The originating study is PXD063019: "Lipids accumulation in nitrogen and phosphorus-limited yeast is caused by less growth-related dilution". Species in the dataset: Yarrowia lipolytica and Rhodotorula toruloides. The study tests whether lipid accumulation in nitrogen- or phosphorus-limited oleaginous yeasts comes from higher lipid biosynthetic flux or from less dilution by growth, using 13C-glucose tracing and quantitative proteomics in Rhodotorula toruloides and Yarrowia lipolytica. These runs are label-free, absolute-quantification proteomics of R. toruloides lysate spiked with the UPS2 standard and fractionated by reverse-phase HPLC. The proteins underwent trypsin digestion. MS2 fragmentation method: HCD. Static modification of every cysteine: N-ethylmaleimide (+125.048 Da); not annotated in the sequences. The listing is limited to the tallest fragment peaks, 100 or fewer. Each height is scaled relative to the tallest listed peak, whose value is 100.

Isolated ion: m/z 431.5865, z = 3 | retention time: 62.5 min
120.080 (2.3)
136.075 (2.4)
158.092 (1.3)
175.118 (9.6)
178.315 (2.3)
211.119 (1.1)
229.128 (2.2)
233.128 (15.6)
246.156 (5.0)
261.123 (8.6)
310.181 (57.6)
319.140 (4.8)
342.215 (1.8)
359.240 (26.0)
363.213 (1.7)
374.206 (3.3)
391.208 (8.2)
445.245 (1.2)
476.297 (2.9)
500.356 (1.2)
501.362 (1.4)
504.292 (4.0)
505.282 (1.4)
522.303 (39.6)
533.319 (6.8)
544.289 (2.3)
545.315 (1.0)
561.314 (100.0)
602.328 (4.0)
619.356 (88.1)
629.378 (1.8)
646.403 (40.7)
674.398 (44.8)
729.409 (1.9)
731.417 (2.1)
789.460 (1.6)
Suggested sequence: RAYLGLPYLAR
Confidence in the match: 99%
Mods: none
Share of listed intensity explained: 96%
Neutral mass: 1291.738 Da
Order not shown by the fragments: R1-Y3
Interpreted peaks: 175.118 y1, 246.156 y2, 359.240 y3, 522.303 y4, 619.356 y5, 310.181 y5++, 789.460 y7, 391.208 b3, 504.292 b4, 561.314 b5, 674.398 b6, 158.092 y1-NH3, 229.128 y2-NH3, 342.215 y3-NH3, 505.282 y4-NH3, 602.328 y5-NH3, 211.119 b2-NH3, 544.289 b5-NH3, 363.213 a3, 476.297 a4, 533.319 a5, 646.403 a6, 233.128 int. PY-CO, 261.123 int. PY, 374.206 int. LPY, 445.245 int. PYLA, 136.075 Imm-Y